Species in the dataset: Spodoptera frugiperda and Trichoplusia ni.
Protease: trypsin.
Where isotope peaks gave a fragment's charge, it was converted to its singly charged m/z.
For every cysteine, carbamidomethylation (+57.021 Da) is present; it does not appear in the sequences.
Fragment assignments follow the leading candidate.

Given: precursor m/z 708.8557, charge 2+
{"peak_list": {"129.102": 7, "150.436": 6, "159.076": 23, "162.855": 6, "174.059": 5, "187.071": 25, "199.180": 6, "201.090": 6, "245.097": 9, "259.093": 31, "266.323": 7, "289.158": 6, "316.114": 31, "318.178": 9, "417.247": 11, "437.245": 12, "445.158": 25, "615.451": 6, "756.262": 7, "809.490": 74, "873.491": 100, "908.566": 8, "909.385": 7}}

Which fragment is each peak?
y3	318.178
y4	417.247
y8	873.491
y8^2	437.245
b2	187.071
b3	316.114
b4	445.158
y1-18	129.102
y8-64	809.490
a2	159.076
int PM(+15.99)	245.097
int EE	259.093

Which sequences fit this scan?
DAEEVPM(+15.99)VLVGNK 0.99

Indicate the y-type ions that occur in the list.
y3, y4 and y8.